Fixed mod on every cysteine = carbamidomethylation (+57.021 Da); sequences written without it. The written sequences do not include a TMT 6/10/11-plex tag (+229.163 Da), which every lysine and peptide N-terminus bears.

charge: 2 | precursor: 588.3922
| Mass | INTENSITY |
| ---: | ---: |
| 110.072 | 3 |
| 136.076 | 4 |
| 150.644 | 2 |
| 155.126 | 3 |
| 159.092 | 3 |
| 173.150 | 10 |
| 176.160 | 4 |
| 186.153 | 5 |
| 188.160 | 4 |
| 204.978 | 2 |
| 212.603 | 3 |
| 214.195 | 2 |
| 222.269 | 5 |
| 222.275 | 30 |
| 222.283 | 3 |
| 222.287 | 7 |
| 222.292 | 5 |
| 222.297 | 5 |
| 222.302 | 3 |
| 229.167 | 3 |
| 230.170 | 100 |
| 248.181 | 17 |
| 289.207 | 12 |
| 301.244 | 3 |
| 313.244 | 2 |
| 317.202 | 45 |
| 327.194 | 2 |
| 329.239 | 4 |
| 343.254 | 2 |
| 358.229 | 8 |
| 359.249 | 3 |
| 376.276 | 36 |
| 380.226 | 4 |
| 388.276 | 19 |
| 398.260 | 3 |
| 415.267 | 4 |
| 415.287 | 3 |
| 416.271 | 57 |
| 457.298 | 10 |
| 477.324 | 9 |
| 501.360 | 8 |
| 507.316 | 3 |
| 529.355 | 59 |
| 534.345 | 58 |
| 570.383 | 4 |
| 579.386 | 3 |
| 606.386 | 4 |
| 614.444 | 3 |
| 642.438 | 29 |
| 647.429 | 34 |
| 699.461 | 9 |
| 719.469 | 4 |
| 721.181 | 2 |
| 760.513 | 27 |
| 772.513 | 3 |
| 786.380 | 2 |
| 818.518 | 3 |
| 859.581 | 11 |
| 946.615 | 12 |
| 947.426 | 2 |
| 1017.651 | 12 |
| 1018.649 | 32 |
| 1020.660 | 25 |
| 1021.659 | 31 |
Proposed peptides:
1) SVLIGTK: 50%
2) SVLLGTK: 50%
The sequence fits with Ile and with Leu.
Explained peaks (first sequence): cleaved tag at 230.170 | b3+ at 529.355 | y3+ at 534.345 | b2+ at 416.271 | b1+ at 317.202 | y1+ at 376.276 | y4+ at 647.429 | b4+ at 642.438 | y5+ at 760.513 | a2+ at 388.276 | a1+ at 289.207 | y6+ at 859.581 | y2+ at 477.324 | b5+ at 699.461 | a3+ at 501.360 | b2-H2O+ at 398.260 | precursor-H2O++ at 579.386 | a4+ at 614.444 | y1-NH3+ at 359.249

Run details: Sampled organism(s): Mus musculus. The sample: strain: C57BL/6J; material: heart left ventricle. Digestion enzyme: trypsin. Data were collected with HCD fragmentation on Q Exactive.